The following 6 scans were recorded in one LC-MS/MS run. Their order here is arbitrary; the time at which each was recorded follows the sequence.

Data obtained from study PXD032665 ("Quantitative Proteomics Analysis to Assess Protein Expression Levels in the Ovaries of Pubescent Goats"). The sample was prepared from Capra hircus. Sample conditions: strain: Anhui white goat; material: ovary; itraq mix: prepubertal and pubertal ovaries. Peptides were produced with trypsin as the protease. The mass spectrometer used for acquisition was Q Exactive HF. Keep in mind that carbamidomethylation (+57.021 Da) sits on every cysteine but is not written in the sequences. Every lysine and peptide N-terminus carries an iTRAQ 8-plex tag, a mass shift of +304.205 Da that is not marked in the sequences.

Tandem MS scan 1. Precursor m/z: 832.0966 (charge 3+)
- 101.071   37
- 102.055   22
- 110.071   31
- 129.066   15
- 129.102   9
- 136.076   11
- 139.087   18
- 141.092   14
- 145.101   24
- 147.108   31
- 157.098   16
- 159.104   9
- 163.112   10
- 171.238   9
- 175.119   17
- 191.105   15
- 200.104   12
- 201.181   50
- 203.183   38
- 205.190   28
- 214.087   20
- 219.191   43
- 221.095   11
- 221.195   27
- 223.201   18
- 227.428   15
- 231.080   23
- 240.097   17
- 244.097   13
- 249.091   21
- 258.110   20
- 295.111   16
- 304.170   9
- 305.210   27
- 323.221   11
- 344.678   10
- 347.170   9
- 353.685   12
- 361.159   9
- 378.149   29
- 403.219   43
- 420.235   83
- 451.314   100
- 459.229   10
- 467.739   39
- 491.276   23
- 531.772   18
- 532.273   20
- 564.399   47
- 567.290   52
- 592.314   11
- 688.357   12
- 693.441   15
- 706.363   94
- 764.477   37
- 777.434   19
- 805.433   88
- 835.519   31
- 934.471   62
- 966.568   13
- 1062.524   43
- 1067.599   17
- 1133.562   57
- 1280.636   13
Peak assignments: y(1)+ +K (451.314), y(2)+ +I (564.399), y(3)+ +E (693.441), y(4)+ +A (764.477), y(5)+ +A (835.519), y(6)+ +M (966.568), y(7)+ +T (1067.599), b(1)+ +N(deam) (420.235), b(2)+ +A (491.276), b(3)+ +T (592.314), b(4)+ +N (706.363), b(5)+ +V (805.433), b(6)+ +E (934.471), b(7)+ +Q (1062.524), b(8)+ +A (1133.562), b(9)+ +F (1280.636), b(4)-H2O+ (688.357), a(5)+ (777.434), int QA (200.104), int M(ox)T-CO (221.095), int M(ox)T-H2O (231.080), int M(ox)T (249.091), int FM(ox) (295.111), int QAF (347.170), immonium Q (101.071), immonium E (102.055), intact tag (305.210)
Top candidate: N(deam)ATNVEQAFM(ox)TMAAEIK
Confidence in the match: very strong
Runners-up: none
Eluted at 57.8 min

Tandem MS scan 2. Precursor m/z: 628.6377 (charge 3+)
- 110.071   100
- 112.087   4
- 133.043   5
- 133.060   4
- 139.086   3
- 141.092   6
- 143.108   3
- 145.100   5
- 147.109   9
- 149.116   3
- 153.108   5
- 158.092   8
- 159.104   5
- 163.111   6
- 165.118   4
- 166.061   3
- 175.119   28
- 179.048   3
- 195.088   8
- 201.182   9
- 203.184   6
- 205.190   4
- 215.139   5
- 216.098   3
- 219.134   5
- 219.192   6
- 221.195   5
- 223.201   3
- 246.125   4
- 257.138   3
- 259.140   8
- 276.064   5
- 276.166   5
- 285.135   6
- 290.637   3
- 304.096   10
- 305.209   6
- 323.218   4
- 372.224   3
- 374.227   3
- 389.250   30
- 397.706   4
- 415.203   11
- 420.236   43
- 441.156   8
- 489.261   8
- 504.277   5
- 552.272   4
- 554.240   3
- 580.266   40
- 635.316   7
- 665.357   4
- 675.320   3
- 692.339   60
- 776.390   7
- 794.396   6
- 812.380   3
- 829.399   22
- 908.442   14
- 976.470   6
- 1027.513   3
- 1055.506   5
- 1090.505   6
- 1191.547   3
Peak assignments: y(1)+ +R (175.119), y(2)+ +T (276.166), y(3)+ +L (389.250), y(4)+ +D (504.277), y(5)+ +M (635.316), y(6)+ +G (692.339), y(7)+ +H (829.399), y(7)++ (415.203), y(8)+ +F (976.470), y(9)+ +N (1090.505), y(10)+ +T (1191.547), b(1)+ +N(deam) (420.236), b(2)+ +C (580.266), b(4)+ +LT (794.396), b(5)+ +N (908.442), b(6)+ +F (1055.506), y(1)-NH3+ (158.092), y(2)-NH3+ (259.140), y(3)-NH3+ (372.224), y(6)-NH3+ (675.320), y(7)-NH3+ (812.380), b(4)-H2O+ (776.390), a(2)+ (552.272), a(3)+ (665.357), a(6)+ (1027.513), int HG (195.088), int LT (215.139), int TN (216.098), int FH-CO (257.138), int FH (285.135), int GMD (304.096), int HGMD (441.156), immonium H (110.071), immonium R-NH3 (112.087), immonium C(cam) (133.043)
Top candidate: N(deam)CLTNFHGMDLTR
Confidence in the match: very strong
Runners-up: none
Eluted at 40.7 min

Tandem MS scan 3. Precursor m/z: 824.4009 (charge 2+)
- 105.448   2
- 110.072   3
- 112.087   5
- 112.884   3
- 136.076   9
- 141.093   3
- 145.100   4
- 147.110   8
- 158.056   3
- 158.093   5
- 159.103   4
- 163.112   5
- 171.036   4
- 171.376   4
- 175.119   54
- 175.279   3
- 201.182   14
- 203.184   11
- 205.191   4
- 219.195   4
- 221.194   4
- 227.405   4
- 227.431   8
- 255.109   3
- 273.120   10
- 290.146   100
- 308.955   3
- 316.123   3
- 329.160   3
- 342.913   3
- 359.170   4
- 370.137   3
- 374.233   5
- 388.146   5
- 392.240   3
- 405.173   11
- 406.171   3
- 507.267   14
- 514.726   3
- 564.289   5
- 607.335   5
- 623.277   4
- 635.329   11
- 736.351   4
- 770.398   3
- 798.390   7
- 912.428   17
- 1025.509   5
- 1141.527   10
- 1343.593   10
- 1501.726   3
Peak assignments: y(1)+ +R (175.119), y(2)+ +D (290.146), y(3)+ +N(deam) (405.173), y(5)+ +FA (623.277), y(6)+ +I (736.351), y(10)+ (1141.527), b(1)+ +S (392.240), b(2)+ +D (507.267), b(3)+ +G (564.289), b(4)+ +A (635.329), b(5)+ +Y (798.390), b(6)+ +N (912.428), b(7)+ +I (1025.509), y(1)-NH3+ (158.093), y(2)-NH3+ (273.120), y(3)-NH3+ (388.146), a(4)+ (607.335), a(5)+ (770.398), int GAYN (406.171), immonium R-NH3 (112.087), immonium Y (136.076)
Top candidate: SDGAYNIFAN(deam)DR
Confidence in the match: very strong
Runners-up: none
Eluted at 39.9 min

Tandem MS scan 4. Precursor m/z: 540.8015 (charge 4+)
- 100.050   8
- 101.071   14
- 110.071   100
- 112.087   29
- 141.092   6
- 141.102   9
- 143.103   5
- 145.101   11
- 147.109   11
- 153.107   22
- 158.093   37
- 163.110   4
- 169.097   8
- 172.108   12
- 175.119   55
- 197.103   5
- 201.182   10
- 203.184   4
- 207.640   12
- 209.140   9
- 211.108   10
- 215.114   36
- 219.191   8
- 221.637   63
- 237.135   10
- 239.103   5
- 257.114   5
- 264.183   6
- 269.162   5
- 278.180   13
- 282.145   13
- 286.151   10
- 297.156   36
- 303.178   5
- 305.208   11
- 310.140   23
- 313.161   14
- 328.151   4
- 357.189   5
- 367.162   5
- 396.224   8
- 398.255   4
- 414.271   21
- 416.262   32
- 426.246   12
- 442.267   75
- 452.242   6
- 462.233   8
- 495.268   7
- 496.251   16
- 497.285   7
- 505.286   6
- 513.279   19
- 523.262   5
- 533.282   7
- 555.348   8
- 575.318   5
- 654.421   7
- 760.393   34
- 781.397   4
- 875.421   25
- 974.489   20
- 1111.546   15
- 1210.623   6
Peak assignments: y(1)+ +R (175.119), y(4)+ +ASE (462.233), y(5)+ +L (575.318), y(8)+ +GGA (760.393), y(9)+ +N(deam) (875.421), y(10)+ +V (974.489), y(11)+ +H (1111.546), y(12)+ +V (1210.623), b(1)+ +H (442.267), b(1)++ (221.637), b(2)+ +I (555.348), b(2)++ (278.180), b(3)+ +V (654.421), y(1)-NH3+ (158.093), y(2)-H2O+ (286.151), a(1)+ (414.271), int PA-CO (141.102), int PA (169.097), int VH-CO (209.140), int VH (237.135), int PAQ (297.156), int VPAQ (396.224), int PAQVH (533.282), immonium Q (101.071), immonium H (110.071), immonium R-NH3 (112.087)
Top candidate: HIVPAQVHVN(deam)GGALASER
Confidence in the match: very strong
Runners-up: none
Eluted at 32.7 min

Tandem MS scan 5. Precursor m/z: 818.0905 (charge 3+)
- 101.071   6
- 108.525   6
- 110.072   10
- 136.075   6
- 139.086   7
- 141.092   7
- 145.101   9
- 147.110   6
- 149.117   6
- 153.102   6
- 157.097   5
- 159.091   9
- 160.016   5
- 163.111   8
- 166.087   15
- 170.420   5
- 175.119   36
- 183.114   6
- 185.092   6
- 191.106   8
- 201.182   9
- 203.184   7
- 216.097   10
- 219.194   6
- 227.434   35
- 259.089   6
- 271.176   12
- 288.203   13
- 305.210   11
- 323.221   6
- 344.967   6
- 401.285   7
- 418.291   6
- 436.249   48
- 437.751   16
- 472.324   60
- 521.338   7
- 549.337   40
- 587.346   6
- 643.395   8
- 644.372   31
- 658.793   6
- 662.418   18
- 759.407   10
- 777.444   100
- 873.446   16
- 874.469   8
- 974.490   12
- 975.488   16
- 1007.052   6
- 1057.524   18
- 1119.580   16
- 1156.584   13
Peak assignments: y(1)+ +R (175.119), y(2)+ +L (288.203), y(3)+ +I (401.285), y(4)+ +A (472.324), y(5)+ +N(deam) (587.346), y(6)+ +G (644.372), y(7)+ +D (759.407), y(8)+ +N (873.446), y(9)+ +T (974.490), b(1)+ +M (436.249), b(2)+ +L (549.337), b(3)+ +L (662.418), b(4)+ +D (777.444), b(8)+ (1119.580), y(2)-NH3+ (271.176), y(10)-CH4SO+ (1057.524), a(2)+ (521.338), int TN (216.097), intact tag (305.210)
Top candidate: MLLDPMGGIVM(ox)TNDGN(deam)AILR
Confidence in the match: very strong
Runners-up: none
Eluted at 57.2 min

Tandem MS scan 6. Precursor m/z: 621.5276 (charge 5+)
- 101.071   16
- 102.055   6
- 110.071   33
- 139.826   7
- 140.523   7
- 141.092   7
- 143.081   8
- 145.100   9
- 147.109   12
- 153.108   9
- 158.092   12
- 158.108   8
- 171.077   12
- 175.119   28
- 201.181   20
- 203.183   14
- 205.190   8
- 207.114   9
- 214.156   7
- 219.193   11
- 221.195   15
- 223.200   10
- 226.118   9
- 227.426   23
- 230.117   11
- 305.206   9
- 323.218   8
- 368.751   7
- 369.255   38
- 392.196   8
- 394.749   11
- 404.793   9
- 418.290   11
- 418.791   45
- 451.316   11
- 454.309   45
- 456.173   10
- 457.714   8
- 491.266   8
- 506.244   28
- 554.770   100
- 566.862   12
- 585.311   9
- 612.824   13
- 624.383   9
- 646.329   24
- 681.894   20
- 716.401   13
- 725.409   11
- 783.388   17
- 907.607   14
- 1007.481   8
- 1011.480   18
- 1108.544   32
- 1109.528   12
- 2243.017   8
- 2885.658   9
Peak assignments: y(1)+ +R (175.119), y(5)+ (646.329), y(6)+ +H (783.388), y(6)++ (392.196), y(7)++ +M (457.714), y(8)+ +P (1011.480), y(8)++ (506.244), y(9)+ +P (1108.544), y(9)++ (554.770), b(1)++ +K (369.255), b(2)++ +V (418.791), b(3)+ +A (907.607), b(3)++ (454.309), b(5)++ +PQ (566.862), b(6)++ +N(deam) (624.383), b(7)++ +D (681.894), b(8)++ +S (725.409), y(1)-NH3+ (158.092), b(8)-H2O++ (716.401), int PQ (226.118), int PQN(deam)D (456.173), immonium Q (101.071), immonium H (110.071)
Top candidate: KVAPQN(deam)DSFGTQLPPMHQQQSR
Confidence in the match: strong
Runners-up: none
Eluted at 34.9 min